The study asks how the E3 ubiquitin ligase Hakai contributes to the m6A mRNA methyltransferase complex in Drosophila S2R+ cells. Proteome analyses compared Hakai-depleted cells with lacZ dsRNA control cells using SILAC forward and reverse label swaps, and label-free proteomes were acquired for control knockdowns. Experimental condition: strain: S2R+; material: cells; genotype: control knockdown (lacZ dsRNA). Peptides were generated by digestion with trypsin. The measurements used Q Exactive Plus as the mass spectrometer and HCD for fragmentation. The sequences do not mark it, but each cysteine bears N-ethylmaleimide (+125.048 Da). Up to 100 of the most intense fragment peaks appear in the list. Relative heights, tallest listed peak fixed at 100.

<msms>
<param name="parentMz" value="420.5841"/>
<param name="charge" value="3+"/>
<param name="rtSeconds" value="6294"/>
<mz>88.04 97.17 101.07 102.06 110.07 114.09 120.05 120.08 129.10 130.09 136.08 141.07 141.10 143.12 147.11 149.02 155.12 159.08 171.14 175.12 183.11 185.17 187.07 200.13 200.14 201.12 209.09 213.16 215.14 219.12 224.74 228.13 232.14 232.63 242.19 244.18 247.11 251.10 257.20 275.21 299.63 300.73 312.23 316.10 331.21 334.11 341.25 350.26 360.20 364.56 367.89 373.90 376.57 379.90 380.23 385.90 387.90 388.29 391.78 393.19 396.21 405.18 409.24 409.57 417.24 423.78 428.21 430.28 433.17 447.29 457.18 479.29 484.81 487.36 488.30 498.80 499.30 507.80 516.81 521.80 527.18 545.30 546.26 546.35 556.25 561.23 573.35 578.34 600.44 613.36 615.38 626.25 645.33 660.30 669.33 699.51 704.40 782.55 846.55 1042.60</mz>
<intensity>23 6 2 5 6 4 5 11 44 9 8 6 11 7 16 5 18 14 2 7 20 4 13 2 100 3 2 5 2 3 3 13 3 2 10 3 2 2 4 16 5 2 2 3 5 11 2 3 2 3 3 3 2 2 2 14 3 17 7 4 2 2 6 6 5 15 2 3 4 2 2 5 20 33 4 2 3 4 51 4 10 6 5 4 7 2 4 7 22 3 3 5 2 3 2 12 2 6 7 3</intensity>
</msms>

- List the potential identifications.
  NIGEM[Oxidation]VLVLKK (confidence 0.99)

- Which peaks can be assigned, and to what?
  102.06 -> Imm-E | 129.10 -> y(1)-18 | 130.09 -> y(1)-17 | 147.11 -> y(1) | 159.08 -> int GE-28 | 185.17 -> int VL-28 | 187.07 -> int GE | 200.14 -> a(2) | 213.16 -> int VL | 219.12 -> int M[Oxidation]V-28 | 228.13 -> b(2) | 242.19 -> int LK | 244.18 -> y(4)(2+) | 247.11 -> int M[Oxidation]V | 257.20 -> y(2)-18 | 275.21 -> y(2) | 300.73 -> y(5)(2+) | 312.23 -> int VLV | 316.10 -> int GEM[Oxidation]-18 | 334.11 -> int GEM[Oxidation] | 341.25 -> int VLK | 350.26 -> y(6)(2+) | 360.20 -> int M[Oxidation]VL | 388.29 -> y(3) | 391.78 -> y(7)-64(2+) | 423.78 -> y(7)(2+) | 433.17 -> int GEM[Oxidation]V | 479.29 -> y(8)-18(2+) | 484.81 -> y(9)-64(2+) | 487.36 -> y(4) | 488.30 -> y(8)(2+) | 507.80 -> y(9)-18(2+) | 516.81 -> y(9)(2+) | 561.23 -> b(5) | 573.35 -> y(10)(2+) | 600.44 -> y(5) | 660.30 -> b(6) | 699.51 -> y(6) | 782.55 -> y(7)-64 | 846.55 -> y(7)

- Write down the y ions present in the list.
  y1, y2, y3, y4, y5, y6, y7, y8, y9 and y10.

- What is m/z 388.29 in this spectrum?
  For m/z 388.29, the assignment is y(3): the last 3 residues (LKK), charge 1+.

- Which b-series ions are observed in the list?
  b2, b5 and b6.

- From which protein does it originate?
  Coatomer subunit beta (betaCOP, P45437), residues 350 to 360.